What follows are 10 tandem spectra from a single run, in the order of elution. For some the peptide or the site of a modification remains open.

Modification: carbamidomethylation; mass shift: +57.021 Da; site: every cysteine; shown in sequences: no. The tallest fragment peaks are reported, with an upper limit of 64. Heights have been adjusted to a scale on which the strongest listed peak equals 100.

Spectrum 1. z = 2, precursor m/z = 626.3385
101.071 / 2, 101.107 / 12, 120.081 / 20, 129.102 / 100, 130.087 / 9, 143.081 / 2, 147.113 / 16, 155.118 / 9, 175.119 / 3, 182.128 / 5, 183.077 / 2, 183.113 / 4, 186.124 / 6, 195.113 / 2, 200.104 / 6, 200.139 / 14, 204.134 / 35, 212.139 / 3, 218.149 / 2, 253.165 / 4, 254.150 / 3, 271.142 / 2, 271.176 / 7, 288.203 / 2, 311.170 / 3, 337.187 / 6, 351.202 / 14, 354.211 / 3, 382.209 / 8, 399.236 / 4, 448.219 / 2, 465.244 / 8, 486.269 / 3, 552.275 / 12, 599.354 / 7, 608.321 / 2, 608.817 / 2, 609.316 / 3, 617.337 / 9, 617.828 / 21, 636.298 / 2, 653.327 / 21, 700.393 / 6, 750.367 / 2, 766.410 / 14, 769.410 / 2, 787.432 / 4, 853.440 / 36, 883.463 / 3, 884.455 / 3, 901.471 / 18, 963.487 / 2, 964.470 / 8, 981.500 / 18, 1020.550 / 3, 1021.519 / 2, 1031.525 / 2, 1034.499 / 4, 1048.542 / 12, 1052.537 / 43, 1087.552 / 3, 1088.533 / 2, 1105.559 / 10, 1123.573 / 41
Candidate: KAAQSLTSNFGK
Chance of being right: 99%
Peak assignments: 129.102 is y1-H2O+, 1052.537 is y10+, 1123.573 is y11+, 853.440 is y8+, 204.134 is y2+, 617.828 is precursor-NH3++, 653.327 is y6+, 120.081 is immonium F, 901.471 is b9+, 981.500 is y9+, 147.113 is y1+, 351.202 is y3+, 766.410 is y7+, 200.139 is b2+, 1048.542 is b10+, 101.107 is a1+, 552.275 is y5+, 1105.559 is b11+, 617.337 is precursor-H2O++, 130.087 is y1-NH3+, 465.244 is y4+, 382.209 is b4-NH3+, 964.470 is y9-NH3+, 271.176 is b3+, 599.354 is b6+, 700.393 is b7+, 186.124 is y2-H2O+, 200.104 is int. AQ, 182.128 is b2-H2O+, 183.113 is b2-NH3+, 399.236 is b4+, 253.165 is b3-H2O+, 787.432 is b8+, 884.455 is b9-NH3+, 254.150 is b3-NH3+, 883.463 is b9-H2O+, 486.269 is b5+, 1020.550 is a10+, 1087.552 is b11-H2O+, 101.071 is immonium Q, 448.219 is y4-NH3+, 963.487 is y9-H2O+, 1088.533 is b11-NH3+, 143.081 is int. AA, 271.142 is int. AAQ, 1031.525 is b10-NH3+, 636.298 is y6-NH3+

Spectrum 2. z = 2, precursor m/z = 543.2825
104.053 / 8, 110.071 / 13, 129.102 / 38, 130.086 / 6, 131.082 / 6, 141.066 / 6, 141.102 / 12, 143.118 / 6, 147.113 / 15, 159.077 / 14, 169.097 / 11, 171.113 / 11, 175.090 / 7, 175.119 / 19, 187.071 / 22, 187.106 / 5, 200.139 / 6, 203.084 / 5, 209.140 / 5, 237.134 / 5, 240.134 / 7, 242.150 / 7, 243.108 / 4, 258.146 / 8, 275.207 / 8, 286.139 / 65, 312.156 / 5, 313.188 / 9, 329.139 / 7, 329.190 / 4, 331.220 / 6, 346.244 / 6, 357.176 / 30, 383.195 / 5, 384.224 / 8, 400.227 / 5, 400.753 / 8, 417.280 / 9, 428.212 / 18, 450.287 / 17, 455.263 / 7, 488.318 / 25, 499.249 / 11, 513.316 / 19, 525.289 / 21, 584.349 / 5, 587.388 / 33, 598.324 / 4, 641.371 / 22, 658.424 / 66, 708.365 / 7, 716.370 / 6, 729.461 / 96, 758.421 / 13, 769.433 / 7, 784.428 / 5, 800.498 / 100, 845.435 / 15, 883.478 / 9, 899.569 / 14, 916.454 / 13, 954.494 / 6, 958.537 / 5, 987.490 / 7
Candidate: MANQGAPQLR
Chance of being right: 90%
Peak assignments: 641.371 is y6+, 513.316 is y4+, 175.119 is y1+, 883.478 is y8+, 104.053 is immonium M, 769.433 is y7+, 175.090 is a2+, 954.494 is y9+, 203.084 is b2+, 584.349 is y5+
Likely co-fragmented peptide: ADVAAAVAAAKK/2 at m/z 543.32, with 147.113 is y1+, 187.071 is b2+, 275.207 is y2+, 286.139 is b3+, 346.244 is y3+, 357.176 is b4+, 417.280 is y4+, 428.212 is b5+, 488.318 is y5+, 499.249 is b6+, 587.388 is y6+, 658.424 is y7+, 729.461 is y8+, 800.498 is y9+, 899.569 is y10+

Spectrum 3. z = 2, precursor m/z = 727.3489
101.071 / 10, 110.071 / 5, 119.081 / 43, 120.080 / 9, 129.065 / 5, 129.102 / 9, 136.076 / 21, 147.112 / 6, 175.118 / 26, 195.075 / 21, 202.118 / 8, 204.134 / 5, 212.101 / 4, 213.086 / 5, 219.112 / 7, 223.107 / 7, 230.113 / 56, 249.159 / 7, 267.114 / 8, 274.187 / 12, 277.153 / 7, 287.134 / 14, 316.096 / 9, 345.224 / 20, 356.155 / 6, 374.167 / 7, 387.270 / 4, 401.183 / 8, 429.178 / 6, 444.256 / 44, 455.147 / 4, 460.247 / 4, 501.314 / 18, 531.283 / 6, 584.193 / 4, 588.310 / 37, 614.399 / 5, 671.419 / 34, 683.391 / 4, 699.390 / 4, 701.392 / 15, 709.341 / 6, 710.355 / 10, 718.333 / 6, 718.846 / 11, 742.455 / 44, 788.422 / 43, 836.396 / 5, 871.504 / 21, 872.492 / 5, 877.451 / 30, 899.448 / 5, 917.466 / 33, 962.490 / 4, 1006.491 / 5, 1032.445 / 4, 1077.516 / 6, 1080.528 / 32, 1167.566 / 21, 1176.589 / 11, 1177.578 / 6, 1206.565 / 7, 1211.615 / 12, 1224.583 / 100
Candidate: TQGSYESLGADGIR
Chance of being right: 99%
Peak assignments: 1224.583 is y12+, 230.113 is b2+, 788.422 is y8+, 588.310 is y6+, 917.466 is y9+, 1080.528 is y10+, 175.118 is y1+, 136.076 is immonium Y, 1167.566 is y11+, 345.224 is y3+, 701.392 is y7+, 287.134 is b3+, 101.071 is immonium Q, 202.118 is a2+, 1206.565 is y12-H2O+, 374.167 is b4+, 356.155 is b4-H2O+, 531.283 is y5+, 129.065 is int. GA, 213.086 is b2-NH3+, 899.448 is y9-H2O+, 212.101 is b2-H2O+, 460.247 is y4+

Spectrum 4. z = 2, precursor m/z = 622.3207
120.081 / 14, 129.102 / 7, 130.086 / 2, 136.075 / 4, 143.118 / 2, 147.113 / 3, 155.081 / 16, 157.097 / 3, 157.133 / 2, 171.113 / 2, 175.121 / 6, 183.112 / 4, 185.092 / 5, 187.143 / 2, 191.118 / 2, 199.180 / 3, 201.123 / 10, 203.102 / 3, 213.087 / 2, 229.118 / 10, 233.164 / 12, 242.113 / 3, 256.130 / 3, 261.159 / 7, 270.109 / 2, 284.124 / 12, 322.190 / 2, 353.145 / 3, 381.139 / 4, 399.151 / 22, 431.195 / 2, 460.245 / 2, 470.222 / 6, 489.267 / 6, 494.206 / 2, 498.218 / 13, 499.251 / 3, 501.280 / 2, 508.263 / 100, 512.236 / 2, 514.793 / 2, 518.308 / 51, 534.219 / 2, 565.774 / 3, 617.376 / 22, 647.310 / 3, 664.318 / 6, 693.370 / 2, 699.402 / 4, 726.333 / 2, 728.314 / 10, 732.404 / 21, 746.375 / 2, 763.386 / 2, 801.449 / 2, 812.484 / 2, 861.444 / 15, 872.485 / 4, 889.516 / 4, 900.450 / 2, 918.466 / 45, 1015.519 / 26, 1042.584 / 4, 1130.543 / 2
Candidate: LDPGEDVPVFR
Chance of being right: 99%
Peak assignments: 508.263 is y9++, 518.308 is y4+, 918.466 is y8+, 1015.519 is y9+, 617.376 is y5+, 399.151 is int. DPGE, 732.404 is y6+, 155.081 is int. PG, 861.444 is y7+, 120.081 is immonium F, 498.218 is int. PGEDV, 284.124 is int. PGE, 229.118 is b2+, 201.123 is a2+, 175.121 is y1+, 185.092 is int. DP-CO, 565.774 is y10++, 270.109 is int. DPG, 501.280 is y4-NH3+, 322.190 is y2+, 726.333 is b7+, 1130.543 is y10+, 512.236 is b5+, 213.087 is int. DP, 900.450 is y8-H2O+

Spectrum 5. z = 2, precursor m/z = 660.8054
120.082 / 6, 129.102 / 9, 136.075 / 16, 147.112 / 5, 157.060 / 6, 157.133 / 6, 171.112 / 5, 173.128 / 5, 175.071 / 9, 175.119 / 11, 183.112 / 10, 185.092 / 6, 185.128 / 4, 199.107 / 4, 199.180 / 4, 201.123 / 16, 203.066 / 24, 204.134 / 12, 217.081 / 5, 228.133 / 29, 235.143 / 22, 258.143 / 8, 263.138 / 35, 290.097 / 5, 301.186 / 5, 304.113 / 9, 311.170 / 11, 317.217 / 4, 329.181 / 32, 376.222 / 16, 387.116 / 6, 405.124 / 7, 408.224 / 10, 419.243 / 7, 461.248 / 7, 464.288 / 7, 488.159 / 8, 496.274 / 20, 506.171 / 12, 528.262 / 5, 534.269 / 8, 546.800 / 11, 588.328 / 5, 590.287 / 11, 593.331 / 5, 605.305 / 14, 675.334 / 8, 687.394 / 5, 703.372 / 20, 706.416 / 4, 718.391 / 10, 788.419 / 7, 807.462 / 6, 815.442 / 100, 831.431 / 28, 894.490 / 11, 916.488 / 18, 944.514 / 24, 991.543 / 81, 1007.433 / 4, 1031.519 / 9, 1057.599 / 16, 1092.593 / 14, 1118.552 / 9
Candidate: SDSDTPLADMIR
Chance of being right: 99%
Peak assignments: 815.442 is y7+, 203.066 is b2+, 916.488 is y8+, 605.305 is y5+, 506.171 is b5+, 175.119 is y1+, 408.224 is y7++, 718.391 is y6+, 304.113 is int. SDT, 175.071 is a2+, 1118.552 is y10+, 1031.519 is y9+, 488.159 is b5-H2O+, 534.269 is y4+, 419.243 is y3+, 405.124 is b4+, 387.116 is b4-H2O+, 290.097 is b3+
Likely co-fragmented peptide: AGVTPSTLEFIGK/2 at m/z 660.36, with 147.112 is y1+, 204.134 is y2+, 228.133 is b3+, 317.217 is y3+, 329.181 is b4+, 464.288 is y4+, 593.331 is y5+, 706.416 is y6+, 807.462 is y7+, 894.490 is y8+, 991.543 is y9+, 1092.593 is y10+

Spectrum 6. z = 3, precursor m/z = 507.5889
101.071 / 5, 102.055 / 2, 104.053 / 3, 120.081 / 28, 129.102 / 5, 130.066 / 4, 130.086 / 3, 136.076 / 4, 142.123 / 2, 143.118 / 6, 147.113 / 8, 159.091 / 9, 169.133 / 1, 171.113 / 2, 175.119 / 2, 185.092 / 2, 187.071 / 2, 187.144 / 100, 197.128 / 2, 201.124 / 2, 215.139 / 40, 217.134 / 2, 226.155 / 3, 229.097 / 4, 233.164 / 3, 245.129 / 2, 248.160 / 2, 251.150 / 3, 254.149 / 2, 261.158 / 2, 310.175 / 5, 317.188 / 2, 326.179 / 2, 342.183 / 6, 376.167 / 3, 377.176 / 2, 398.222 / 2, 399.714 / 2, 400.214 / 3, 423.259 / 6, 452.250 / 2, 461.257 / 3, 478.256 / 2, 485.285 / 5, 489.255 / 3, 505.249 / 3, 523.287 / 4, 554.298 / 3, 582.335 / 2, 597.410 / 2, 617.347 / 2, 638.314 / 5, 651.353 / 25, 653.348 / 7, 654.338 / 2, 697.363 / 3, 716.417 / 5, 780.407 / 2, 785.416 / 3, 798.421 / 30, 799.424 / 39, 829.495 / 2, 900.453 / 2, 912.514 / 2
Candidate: IHFLADWDAGFTK
Chance of being right: 99%
Peak assignments: 120.081 is immonium F, 159.091 is immonium W, 147.113 is y1+, 129.102 is y1-H2O+, 638.314 is y6+, 523.287 is y5+, 697.363 is b6+, 251.150 is b2+, 130.086 is y1-NH3+, 248.160 is y2+, 398.222 is b3+, 452.250 is y4+, 582.335 is b5+
Likely co-fragmented peptide: TLFPMLYK/2 at m/z 506.78, with 215.139 is b2+, 310.175 is y2+, 423.259 is y3+, 554.298 is y4+, 651.353 is y5+, 798.421 is y6+

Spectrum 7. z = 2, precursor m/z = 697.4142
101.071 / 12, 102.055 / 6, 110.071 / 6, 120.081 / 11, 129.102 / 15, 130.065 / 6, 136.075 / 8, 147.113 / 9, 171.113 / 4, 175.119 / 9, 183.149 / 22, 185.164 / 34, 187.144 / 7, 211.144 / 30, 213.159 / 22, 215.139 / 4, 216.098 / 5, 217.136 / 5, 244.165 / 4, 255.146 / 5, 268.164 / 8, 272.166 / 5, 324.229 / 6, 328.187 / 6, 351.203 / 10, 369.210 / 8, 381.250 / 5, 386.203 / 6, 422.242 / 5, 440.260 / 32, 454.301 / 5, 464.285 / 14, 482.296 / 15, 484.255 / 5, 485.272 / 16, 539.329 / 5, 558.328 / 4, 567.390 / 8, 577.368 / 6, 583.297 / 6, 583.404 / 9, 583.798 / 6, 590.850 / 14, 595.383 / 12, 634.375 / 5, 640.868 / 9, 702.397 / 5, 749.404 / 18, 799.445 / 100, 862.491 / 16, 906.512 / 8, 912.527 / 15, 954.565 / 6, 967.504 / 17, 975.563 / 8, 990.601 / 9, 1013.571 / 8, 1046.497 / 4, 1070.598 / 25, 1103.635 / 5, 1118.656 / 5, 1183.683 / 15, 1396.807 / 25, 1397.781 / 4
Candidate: LPLGTLPYVPPAR
Chance of being right: 99%
Peak assignments: 799.445 is y7+, 440.260 is y4+, 211.144 is b2+, 1070.598 is y10+, 183.149 is a2+, 1183.683 is y11+, 482.296 is b5+, 912.527 is y8+, 464.285 is b5-H2O+, 595.383 is b6+, 175.119 is y1+, 640.868 is y12++, 268.164 is int. PLG, 136.075 is immonium Y, 1013.571 is y9+, 567.390 is a6+, 369.210 is int. PLGT, 187.144 is int. TL-CO, 577.368 is b6-H2O+, 324.229 is b3+, 954.565 is b9+, 454.301 is a5+, 702.397 is y6+, 381.250 is b4+, 539.329 is y5+, 215.139 is int. TL, 171.113 is int. LG
Likely co-fragmented peptide: LVAGEKVPPVQLLDATLTTK/3 at m/z 698.41, with 147.113 is y1+, 213.159 is b2+, 634.375 is y6+, 749.404 is y7+, 862.491 is y8+, 990.601 is b10+, 1103.635 is y10+, 1118.656 is b11+, 1396.807 is y13+

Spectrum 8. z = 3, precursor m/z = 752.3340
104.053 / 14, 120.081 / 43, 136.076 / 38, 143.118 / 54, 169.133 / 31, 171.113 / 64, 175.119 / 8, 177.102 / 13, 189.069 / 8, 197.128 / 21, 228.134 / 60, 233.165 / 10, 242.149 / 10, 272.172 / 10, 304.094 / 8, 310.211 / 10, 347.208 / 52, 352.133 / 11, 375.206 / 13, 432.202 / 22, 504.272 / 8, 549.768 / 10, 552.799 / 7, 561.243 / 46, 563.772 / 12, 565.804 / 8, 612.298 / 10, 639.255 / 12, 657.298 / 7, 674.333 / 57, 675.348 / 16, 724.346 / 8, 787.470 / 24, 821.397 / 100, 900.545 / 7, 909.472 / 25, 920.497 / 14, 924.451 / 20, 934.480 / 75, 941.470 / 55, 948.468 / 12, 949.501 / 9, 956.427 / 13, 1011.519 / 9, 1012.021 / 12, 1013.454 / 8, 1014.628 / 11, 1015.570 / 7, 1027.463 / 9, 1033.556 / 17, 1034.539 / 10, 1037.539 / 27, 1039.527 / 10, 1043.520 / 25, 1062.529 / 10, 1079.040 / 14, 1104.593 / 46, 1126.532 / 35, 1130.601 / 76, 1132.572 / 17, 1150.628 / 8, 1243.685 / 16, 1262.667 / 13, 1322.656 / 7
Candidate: MGYMDYSEGSDVFEMIRPK
Chance of being right: 60%
Peak assignments: 120.081 is immonium F, 136.076 is immonium Y, 104.053 is immonium M, 920.497 is y7+, 352.133 is b3+, 189.069 is b2+
Likely co-fragmented peptide: VAGFPQEHM(ox)LPVLFIECPR/3 at m/z 752.71, with 171.113 is b2+, 175.119 is y1+, 228.134 is b3+, 272.172 is y2+, 432.202 is y3+, 561.243 is y4+, 674.333 is y5+, 821.397 is y6+, 934.480 is y7+, 1013.454 is b9+, 1033.556 is y8+, 1126.532 is b10+, 1130.601 is y9+, 1243.685 is y10+, 1322.656 is b12+

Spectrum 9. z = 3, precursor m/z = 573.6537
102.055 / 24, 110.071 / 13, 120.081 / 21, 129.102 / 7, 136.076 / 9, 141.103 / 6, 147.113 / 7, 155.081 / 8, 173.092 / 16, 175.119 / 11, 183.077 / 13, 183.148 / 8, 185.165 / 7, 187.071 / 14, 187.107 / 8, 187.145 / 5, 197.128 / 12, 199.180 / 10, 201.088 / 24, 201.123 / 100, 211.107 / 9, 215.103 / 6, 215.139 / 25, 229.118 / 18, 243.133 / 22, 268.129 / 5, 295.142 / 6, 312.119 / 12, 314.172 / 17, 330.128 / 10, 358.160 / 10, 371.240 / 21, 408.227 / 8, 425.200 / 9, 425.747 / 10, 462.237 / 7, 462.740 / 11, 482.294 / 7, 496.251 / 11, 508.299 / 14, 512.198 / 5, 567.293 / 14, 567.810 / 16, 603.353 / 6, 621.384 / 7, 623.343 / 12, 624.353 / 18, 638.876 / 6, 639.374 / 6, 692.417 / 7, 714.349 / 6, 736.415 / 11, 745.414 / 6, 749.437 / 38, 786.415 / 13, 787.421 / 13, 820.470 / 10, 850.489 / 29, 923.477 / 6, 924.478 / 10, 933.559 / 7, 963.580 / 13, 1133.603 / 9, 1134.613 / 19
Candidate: EAELAELLTGALHPVR
Chance of being right: 99%
Peak assignments: 749.437 is y7+, 850.489 is y8+, 201.088 is b2+, 102.055 is a1+, 371.240 is y3+, 314.172 is int. AEL, 173.092 is a2+, 508.299 is y4+, 110.071 is immonium H, 963.580 is y9+, 183.077 is b2-H2O+, 312.119 is b3-H2O+, 175.119 is y1+, 330.128 is b3+, 425.747 is y8++, 425.200 is b4-H2O+, 482.294 is y9++, 692.417 is y6+, 621.384 is y5+, 639.374 is y12++ iso1, 638.876 is y12++, 603.353 is y11++

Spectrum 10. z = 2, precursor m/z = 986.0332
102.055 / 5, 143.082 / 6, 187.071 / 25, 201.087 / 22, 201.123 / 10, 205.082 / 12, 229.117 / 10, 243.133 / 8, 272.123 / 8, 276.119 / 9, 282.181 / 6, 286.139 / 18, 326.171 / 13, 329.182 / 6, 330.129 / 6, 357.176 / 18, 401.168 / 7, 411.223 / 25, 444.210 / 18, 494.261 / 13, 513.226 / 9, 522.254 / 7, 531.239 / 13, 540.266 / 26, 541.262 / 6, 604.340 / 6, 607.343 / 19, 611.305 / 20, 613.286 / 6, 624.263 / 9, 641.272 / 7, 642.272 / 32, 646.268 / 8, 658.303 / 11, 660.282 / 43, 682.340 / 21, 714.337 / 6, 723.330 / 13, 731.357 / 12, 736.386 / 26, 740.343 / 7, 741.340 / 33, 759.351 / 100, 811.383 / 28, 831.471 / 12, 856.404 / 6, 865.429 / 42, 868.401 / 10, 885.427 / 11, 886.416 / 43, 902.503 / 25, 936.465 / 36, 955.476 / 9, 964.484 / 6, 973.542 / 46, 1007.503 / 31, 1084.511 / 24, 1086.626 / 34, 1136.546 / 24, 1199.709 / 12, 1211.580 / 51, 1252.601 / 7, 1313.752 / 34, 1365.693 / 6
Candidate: DLTDNVNLLAANLTTQVR
Chance of being right: 90%
Peak assignments: 973.542 is y9+, 1086.626 is y10+, 1313.752 is y12+, 902.503 is y8+, 1199.709 is y11+, 831.471 is y7+, 885.427 is b8+, 658.303 is b6+, 229.117 is b2+, 868.401 is b8-NH3+, 201.123 is a2+, 641.272 is b6-NH3+, 604.340 is y5+
Likely co-fragmented peptide: DLGASSEVPVEPALEEAAEG/2 at m/z 985.46, with 205.082 is y2+, 276.119 is y3+, 286.139 is b3+, 357.176 is b4+, 444.210 is b5+, 531.239 is b6+, 660.282 is b7+, 759.351 is b8+, 856.404 is b9+, 886.416 is y9+, 955.476 is b10+, 1084.511 is b11+, 1211.580 is y12+, 1252.601 is b13+, 1365.693 is b14+

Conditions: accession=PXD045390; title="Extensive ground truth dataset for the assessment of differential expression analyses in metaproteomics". The sample was digested using trypsin. Instrument: Orbitrap Exploris 480 (fragmentation by HCD).